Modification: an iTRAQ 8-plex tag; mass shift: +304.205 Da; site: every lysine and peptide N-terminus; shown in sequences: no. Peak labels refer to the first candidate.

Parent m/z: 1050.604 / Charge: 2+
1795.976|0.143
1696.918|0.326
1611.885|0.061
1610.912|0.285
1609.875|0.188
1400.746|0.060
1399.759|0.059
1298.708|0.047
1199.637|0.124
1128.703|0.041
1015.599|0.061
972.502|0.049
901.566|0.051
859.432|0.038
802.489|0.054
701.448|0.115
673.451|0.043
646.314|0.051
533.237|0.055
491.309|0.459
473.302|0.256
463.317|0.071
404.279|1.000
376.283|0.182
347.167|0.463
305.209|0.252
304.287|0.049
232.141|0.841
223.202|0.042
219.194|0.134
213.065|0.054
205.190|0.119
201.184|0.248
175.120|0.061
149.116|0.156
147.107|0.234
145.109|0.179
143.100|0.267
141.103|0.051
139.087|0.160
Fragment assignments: 175.120 (y1+ +R) | 232.141 (y2+ +G) | 347.167 (y3+ +N[+0.9840]) | 533.237 (y5+ +AD) | 646.314 (y6+ +L) | 859.432 (y8+ +NV) | 972.502 (y9+ +I) | 1199.637 (y11+ +NL) | 1298.708 (y12+ +V) | 1399.759 (y13+ +T) | 1609.875 (y15+ +PI) | 1696.918 (y16+ +S) | 404.279 (b1+ +V) | 491.309 (b2+ +S) | 701.448 (b4+ +PI) | 802.489 (b5+ +T) | 901.566 (b6+ +V) | 1015.599 (b7+ +N) | 1128.703 (b8+ +L) | 473.302 (b2-H2O+) | 376.283 (a1+) | 463.317 (a2+) | 673.451 (a4+)
Leading candidate: VSPITVNLINVLADN[+0.9840]GR 99%
Modifications: deamidation on N15; Monoisotopic mass: 2099.1893 Da; Share of listed intensity explained: 65%; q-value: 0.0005; Measured neutral mass: 2099.193 Da

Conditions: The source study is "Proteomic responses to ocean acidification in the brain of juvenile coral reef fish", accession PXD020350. The sample derives from Acanthochromis polyacanthus. Recorded for this sample: material: whole brain; time: juvenile, 5 weeks old; extract: protein, tryptic peptides, SCX fractionated; mixed channels: control and elevated CO2 (short-term, long-term, inter-generational) for sensitive and tolerant parental phenotypes. The enzyme used for digestion was trypsin. MS used: Q Exactive HF.